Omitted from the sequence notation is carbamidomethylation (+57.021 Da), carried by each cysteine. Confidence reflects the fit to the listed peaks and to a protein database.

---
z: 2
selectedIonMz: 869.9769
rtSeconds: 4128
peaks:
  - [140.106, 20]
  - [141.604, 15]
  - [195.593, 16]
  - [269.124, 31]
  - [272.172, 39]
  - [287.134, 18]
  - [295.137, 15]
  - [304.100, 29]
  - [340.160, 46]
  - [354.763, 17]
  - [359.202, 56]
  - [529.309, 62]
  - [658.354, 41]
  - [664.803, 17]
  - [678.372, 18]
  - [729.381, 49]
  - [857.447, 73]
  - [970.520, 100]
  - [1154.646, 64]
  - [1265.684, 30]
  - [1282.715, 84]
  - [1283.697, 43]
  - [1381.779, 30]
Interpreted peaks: 272.172 [y2+]; 359.202 [y3+]; 529.309 [y5+]; 658.354 [y6+]; 729.381 [y7+]; 857.447 [y8+]; 970.520 [y9+]; 1154.646 [y10+]; 1282.715 [y11+]; 1381.779 [y12+]; 287.134 [b3+]; 1265.684 [y11-NH3+]; 269.124 [b3-H2O+]; 340.160 [b4-H2O+]
Suggested sequence: GQTAVQK(+56.03)LQAEGLSPR (90%)
PTMs: propionylation on K7 | Chemical formula: C74H127N23O25 | Calculated monoisotopic mass: 1737.9373 Da | Precursor error: +1.1 ppm | Bond coverage: 11 of 15 | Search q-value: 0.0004 | Taxon: Mus musculus | Measured neutral mass: 1737.939 Da | Residues the ladder does not order: G1-T3, G12-L13, P15-R16

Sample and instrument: Origin (species): Mus musculus. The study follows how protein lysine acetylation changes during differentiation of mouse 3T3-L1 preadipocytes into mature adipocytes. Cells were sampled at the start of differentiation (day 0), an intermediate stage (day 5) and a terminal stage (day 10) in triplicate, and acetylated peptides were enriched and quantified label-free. Sample details: strain: 3T3-L1; material: differentiating adipocyte cells; extract: acetyl-lysine peptide immunoaffinity enrichment. enzyme=trypsin. Recorded on Q Exactive HF.